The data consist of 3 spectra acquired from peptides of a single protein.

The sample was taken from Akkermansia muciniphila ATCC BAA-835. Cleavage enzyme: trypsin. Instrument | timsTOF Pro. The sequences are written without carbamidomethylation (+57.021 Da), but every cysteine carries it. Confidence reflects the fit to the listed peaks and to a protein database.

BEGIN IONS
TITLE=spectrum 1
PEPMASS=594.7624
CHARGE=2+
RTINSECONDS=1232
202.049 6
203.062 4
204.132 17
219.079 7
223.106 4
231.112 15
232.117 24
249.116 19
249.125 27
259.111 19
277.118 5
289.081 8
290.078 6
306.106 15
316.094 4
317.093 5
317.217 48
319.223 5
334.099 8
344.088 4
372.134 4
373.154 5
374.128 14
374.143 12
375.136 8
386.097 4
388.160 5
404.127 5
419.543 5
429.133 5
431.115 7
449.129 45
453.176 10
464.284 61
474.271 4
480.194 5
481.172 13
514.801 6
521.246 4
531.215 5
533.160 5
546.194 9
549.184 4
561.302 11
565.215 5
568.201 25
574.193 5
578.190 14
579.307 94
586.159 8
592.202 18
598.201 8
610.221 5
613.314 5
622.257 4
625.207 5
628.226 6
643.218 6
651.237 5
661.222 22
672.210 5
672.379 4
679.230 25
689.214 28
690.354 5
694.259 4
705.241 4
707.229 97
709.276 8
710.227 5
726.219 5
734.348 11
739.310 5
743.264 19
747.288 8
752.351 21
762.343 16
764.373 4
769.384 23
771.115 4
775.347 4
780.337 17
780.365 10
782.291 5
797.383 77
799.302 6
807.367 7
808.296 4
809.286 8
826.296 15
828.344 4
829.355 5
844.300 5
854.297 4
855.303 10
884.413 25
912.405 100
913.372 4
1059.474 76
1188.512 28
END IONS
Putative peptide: EFDW(diox)DFIGK [90%]
Fragment assignments: 204.132 (y2) | 249.125 (a2) | 259.111 (b2-H2O) | 277.118 (b2) | 306.106 (internal DW(diox)-CO) | 317.217 (y3) | 334.099 (internal DW(diox)) | 374.128 (b3-H2O) | 449.129 (internal DW(diox)D) | 464.284 (y4) | 481.172 (internal FDW(diox)) | 521.246 (y8-H2O^2) | 561.302 (y5-H2O) | 579.307 (y5) | 592.202 (b4-H2O) | 610.221 (b4) | 707.229 (b5-H2O) | 780.365 (y6-NH3) | 797.383 (y6) | 854.297 (b6-H2O) | 912.405 (y7) | 1059.474 (y8) | 1188.512 (parent)

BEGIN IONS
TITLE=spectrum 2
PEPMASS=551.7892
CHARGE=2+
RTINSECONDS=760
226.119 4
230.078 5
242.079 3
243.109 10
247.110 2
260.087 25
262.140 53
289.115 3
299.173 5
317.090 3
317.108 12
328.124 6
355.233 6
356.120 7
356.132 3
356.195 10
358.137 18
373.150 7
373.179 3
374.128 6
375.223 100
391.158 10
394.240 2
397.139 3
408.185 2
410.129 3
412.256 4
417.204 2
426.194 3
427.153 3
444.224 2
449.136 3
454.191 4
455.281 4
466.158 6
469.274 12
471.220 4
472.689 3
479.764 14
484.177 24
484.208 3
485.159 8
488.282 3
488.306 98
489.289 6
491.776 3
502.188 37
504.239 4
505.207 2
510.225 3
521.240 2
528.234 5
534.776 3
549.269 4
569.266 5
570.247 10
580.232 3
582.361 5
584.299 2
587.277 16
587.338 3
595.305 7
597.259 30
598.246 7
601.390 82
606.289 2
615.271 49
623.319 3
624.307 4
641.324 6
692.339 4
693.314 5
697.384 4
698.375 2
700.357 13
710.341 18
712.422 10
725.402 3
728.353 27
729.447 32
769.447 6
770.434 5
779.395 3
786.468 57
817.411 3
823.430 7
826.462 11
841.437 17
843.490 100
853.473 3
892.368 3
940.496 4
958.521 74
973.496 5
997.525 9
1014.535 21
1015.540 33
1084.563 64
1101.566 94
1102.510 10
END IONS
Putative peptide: SGDGGQIIIDK [99%]
Fragment assignments: 230.078 (internal GDG) | 242.079 (b3-H2O) | 243.109 (internal GGQ) | 260.087 (b3) | 262.140 (y2) | 289.115 (a4) | 299.173 (internal GQI) | 317.108 (b4) | 355.233 (internal QII) | 356.120 (b5-H2O) | 358.137 (internal DGGQ) | 374.128 (b5) | 375.223 (y3) | 412.256 (internal GQII) | 455.281 (internal IIID) | 479.764 (y9^2) | 484.177 (b6-H2O) | 485.159 (b6-NH3) | 488.306 (y4) | 502.188 (b6) | 587.277 (a7) | 597.259 (b7-H2O) | 598.246 (b7-NH3) | 601.390 (y5) | 615.271 (b7) | 700.357 (a8) | 710.341 (b8-H2O) | 712.422 (y6-NH3) | 728.353 (b8) | 729.447 (y6) | 769.447 (y7-NH3) | 786.468 (y7) | 823.430 (b9-H2O) | 826.462 (y8-NH3) | 841.437 (b9) | 843.490 (y8) | 958.521 (y9) | 997.525 (y10-H2O) | 1015.540 (y10)

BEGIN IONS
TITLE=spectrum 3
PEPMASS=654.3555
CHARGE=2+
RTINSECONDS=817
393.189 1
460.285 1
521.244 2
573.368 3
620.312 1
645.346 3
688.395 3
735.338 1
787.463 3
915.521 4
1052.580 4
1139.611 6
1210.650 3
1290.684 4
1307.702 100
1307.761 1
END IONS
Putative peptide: PASHQVDIALTR [99%]
Fragment assignments: 393.189 (b4) | 460.285 (y4) | 521.244 (b5) | 573.368 (y5) | 620.312 (b6) | 645.346 (parent-H2O^2) | 688.395 (y6) | 735.338 (b7) | 787.463 (y7) | 915.521 (y8) | 1052.580 (y9) | 1139.611 (y10) | 1210.650 (y11) | 1307.702 (parent)

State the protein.
ROK family protein (Amuc_0590, B2UPF0).

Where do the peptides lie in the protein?
PASHQVDIALTR (33-44), EFDWDFIGK (110-118), SGDGGQIIIDK (411-421).

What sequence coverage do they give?
7% of the protein: 32 of 460 residues.